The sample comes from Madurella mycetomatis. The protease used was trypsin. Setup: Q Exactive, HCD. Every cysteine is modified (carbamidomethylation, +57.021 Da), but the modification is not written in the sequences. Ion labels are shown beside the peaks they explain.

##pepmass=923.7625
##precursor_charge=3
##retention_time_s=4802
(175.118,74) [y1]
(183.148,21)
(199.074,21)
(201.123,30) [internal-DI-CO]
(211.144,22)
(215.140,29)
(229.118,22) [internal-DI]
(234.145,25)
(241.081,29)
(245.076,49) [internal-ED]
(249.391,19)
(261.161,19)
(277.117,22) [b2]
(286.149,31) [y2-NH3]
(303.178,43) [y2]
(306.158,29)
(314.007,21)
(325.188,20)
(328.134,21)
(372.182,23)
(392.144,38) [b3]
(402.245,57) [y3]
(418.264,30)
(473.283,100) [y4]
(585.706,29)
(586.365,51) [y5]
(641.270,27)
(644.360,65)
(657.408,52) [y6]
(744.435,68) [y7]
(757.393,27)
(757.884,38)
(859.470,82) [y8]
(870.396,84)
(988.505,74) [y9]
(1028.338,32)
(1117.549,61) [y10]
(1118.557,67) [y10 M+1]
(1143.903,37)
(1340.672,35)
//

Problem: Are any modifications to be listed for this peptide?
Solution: Nope.

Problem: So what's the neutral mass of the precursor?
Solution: First m/z − 1.00728, then × 3: 2768.266 Da.

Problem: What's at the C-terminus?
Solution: Arginine (R).

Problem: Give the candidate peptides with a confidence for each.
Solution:
1) FEDIGFASALEEEDVEEDSALAVQR (confidence 99%)

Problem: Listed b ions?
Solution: b2 and b3.

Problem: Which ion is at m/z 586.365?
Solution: m/z 586.365 is labelled y5, which refers to the last 5 residues (LAVQR), charge 1+.

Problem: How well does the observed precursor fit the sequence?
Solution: Theoretical m/z 923.7628; mass error -0.3 ppm.

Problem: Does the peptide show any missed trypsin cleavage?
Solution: Zero missed sites.